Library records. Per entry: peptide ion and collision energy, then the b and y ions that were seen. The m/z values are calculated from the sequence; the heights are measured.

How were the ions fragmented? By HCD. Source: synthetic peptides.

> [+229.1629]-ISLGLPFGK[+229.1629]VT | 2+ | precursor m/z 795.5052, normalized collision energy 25
343.254  38% (b1);
430.286  15% (b2);
439.271  3% (y6^2);
543.370  23% (b3);
600.392  14% (b4);
633.413  5% (y4);
686.442  29% (b9^2);
713.476  79% (b5);
735.976  100% (b10^2);
780.482  6% (y5);
877.534  78% (y6);
957.597  4% (b7);
990.619  7% (y7);
1047.640  22% (y8);
1160.724  8% (y9);
1247.756  24% (y10)

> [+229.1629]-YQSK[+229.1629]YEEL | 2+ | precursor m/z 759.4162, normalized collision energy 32
132.102  1% (y1);
393.234  38% (b1);
483.295  30% (b4^2);
521.292  22% (b2);
564.826  28% (b5^2);
608.324  8% (b3);
629.348  88% (b6^2);
693.869  100% (b7^2);
910.508  6% (y5);
997.540  13% (y6);
1125.599  15% (y7)

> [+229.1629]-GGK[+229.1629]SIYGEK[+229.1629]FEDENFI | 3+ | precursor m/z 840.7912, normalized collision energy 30
132.102  13% (y1);
279.170  60% (y2);
287.192  7% (b1);
351.239  13% (b3^2);
394.755  33% (b4^2);
451.297  100% (b5^2);
532.829  80% (b6^2);
561.340  13% (b7^2);
625.861  67% (b8^2);
804.490  47% (b9^2);
878.024  20% (b10^2);
901.587  7% (b5);
942.545  27% (b11^2);
1000.059  53% (b12^2);
1064.580  33% (b13^2);
1117.591  13% (y15^2);
1121.602  67% (b14^2);
1195.136  7% (b15^2);
1456.716  7% (y10)

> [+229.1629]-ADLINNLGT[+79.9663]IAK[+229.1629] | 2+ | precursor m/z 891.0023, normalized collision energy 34
301.207  19% (b1);
376.276  100% (y1);
416.234  91% (b2);
447.313  49% (y2);
529.318  54% (b3);
560.397  37% (y3);
642.402  41% (b4);
756.445  25% (b5);
870.488  35% (b6);
983.572  24% (b7);
1040.594  11% (b8);
1405.729  6% (b11)

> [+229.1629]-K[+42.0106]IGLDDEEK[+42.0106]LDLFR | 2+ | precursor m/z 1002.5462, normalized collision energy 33
175.119  29% (y1);
322.187  10% (y2);
400.276  100% (b1);
435.271  98% (y3);
513.360  38% (b2);
550.298  13% (y4);
570.381  10% (b3);
671.359  13% (b9^2);
798.492  38% (b5);
833.488  25% (y6);
913.519  31% (b6);
962.531  23% (y7);
1042.562  11% (b7);
1091.573  58% (y8);
1171.604  11% (b8);
1206.600  51% (y9);
1321.627  20% (y10);
1341.710  11% (b9);
1434.711  12% (y11);
1491.733  51% (y12);
1569.821  21% (b11);
1604.817  55% (y13)

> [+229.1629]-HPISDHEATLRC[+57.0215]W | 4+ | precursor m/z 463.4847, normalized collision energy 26
205.097  8% (y1);
306.166  12% (b6^3);
317.660  3% (y4^2);
349.180  70% (b7^3);
365.128  8% (y2);
367.229  3% (b1);
368.184  17% (y5^2);
372.859  50% (b8^3);
390.216  36% (b5^2);
403.703  5% (y6^2);
406.542  10% (b9^3);
458.746  89% (b6^2);
496.270  5% (b11^3);
521.229  49% (y3);
523.267  29% (b7^2);
536.753  7% (y8^2);
549.614  7% (b12^3);
558.785  7% (b8^2);
609.309  5% (b9^2);
634.313  53% (y4);
735.361  100% (y5);
779.425  4% (b5);
806.398  48% (y6);
935.440  5% (y7)

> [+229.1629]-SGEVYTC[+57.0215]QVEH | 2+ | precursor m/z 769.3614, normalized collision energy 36
156.077  100% (y1);
285.119  20% (y2);
317.202  5% (b1);
374.224  2% (b2);
384.188  7% (y3);
503.266  25% (b3);
602.335  35% (b4);
672.277  1% (y5);
765.398  25% (b5);
773.325  1% (y6);
866.446  14% (b6);
1026.476  8% (b7);
1154.535  13% (b8);
1253.603  4% (b9);
1382.646  3% (b10)

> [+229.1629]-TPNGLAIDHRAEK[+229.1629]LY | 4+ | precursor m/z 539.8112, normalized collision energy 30
182.081  5% (y1);
331.218  20% (b1);
382.559  5% (y7^3);
420.901  3% (y8^3);
458.596  10% (y9^3);
459.260  3% (b11^3);
482.275  18% (y10^3);
504.806  4% (y6^2);
519.970  4% (y11^3);
538.977  3% (y12^3);
542.314  7% (b3);
573.335  83% (y7^2);
599.335  85% (b4);
609.342  1% (y14^3);
621.360  1% (b13^3);
630.849  43% (y8^2);
652.423  2% (y3);
687.391  46% (y9^2);
688.386  11% (b11^2);
712.419  16% (b5);
722.909  100% (y10^2);
779.451  4% (y11^2);
783.456  12% (b6);
807.962  5% (y12^2);
852.503  2% (y5);
864.983  1% (y13^2);
1011.567  1% (b8)

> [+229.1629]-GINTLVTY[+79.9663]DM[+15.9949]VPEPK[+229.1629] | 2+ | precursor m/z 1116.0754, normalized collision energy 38
287.192  9% (b1);
376.276  11% (y1);
400.276  11% (b2);
473.328  100% (y2);
514.319  14% (b3);
602.371  3% (y3);
615.366  23% (b4);
699.424  55% (y4);
728.450  29% (b5);
798.492  4% (y5);
827.519  25% (b6);
928.567  9% (b7);
945.528  2% (y6);
1171.596  2% (b8);
1286.623  10% (b9)

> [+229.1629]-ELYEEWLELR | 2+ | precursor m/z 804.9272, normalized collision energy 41
175.119  91% (y1);
288.203  100% (y2);
359.213  90% (b1);
417.246  8% (y3);
472.297  50% (b2);
530.330  8% (y4);
635.360  36% (b3);
716.409  31% (y5);
764.403  54% (b4);
845.452  16% (y6);
893.445  94% (b5);
974.494  7% (y7);
1079.525  20% (b6);
1137.557  11% (y8);
1192.609  5% (b7);
1250.642  13% (y9);
1321.651  3% (b8)

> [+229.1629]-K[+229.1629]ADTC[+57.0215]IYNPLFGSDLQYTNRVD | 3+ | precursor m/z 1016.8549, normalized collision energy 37
294.218  1% (b1^2);
329.736  2% (b2^2);
387.250  45% (b3^2);
389.214  3% (y3);
437.774  9% (b4^2);
517.789  100% (b5^2);
574.331  61% (b6^2);
587.428  9% (b1);
604.305  8% (y5);
655.863  39% (b7^2);
658.465  3% (b2);
712.884  77% (b8^2);
761.410  6% (b9^2);
767.368  9% (y6);
773.492  14% (b3);
817.952  1% (b10^2);
874.540  5% (b4);
895.427  6% (y7);
1008.511  24% (y8);
1034.570  12% (b5);
1123.538  5% (y9);
1147.655  8% (b6);
1210.570  4% (y10);
1267.591  20% (y11);
1310.718  5% (b7);
1414.660  15% (y12);
1424.761  6% (b8);
1527.744  3% (y13);
1624.797  6% (y14)